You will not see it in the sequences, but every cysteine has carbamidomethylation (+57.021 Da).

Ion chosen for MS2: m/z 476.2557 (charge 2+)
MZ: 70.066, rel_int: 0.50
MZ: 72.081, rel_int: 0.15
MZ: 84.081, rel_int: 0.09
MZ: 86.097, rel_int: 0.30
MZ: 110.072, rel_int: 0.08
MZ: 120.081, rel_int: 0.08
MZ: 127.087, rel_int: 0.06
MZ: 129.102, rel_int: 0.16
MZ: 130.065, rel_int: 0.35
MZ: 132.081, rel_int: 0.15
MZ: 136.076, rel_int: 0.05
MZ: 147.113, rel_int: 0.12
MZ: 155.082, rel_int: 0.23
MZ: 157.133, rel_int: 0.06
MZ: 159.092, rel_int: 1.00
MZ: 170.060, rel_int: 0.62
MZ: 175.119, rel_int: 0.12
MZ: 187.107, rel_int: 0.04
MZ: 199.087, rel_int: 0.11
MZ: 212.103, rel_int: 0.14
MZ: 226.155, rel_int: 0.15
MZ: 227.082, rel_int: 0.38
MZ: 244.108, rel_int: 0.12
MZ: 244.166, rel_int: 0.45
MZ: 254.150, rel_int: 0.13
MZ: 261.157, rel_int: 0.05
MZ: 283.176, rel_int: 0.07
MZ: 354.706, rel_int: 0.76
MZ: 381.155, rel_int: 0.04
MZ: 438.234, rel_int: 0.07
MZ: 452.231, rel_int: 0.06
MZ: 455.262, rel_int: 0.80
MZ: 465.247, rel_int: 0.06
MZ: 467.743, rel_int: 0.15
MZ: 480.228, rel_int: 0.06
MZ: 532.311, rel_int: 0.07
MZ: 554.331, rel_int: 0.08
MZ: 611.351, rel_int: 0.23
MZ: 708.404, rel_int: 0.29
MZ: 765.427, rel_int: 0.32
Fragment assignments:
| m/z | ion |
|---|---|
| 147.11 | y1 |
| 244.17 | y2 |
| 455.26 | y4 |
| 554.33 | y5 |
| 611.35 | y6 |
| 708.40 | y7 |
| 354.71 | y7(2+) |
| 765.43 | y8 |
| 244.11 | b2 |
| 129.10 | y1-H2O |
| 226.16 | y2-H2O |
| 438.23 | y4-NH3 |
| 467.74 | prec-NH3(2+) |
| 127.09 | internal GP-CO |
| 155.08 | internal GP |
| 212.10 | internal PN |
| 254.15 | internal PGV |
| 465.25 | internal PGVPN |
| 70.07 | P immonium |
| 72.08 | V immonium |
| 84.08 | K-NH3 immonium |
| 159.09 | W immonium |
Sequences that fit:
1. WGPGVPNPK - very strong, 99%
Modifications: none | Chemical formula: C45H66N12O11 | Theoretical neutral mass: 950.4974 Da | Error: -0.6 ppm | Explained intensity: 69% | Backbone bonds with an ion: 7 of 8 | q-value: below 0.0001 | Stretches of unproven order: P6-N7

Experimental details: The biological material was derived from Frankia alni ACN14a. Proteins were cut into peptides with trypsin. Spectra from Q Exactive.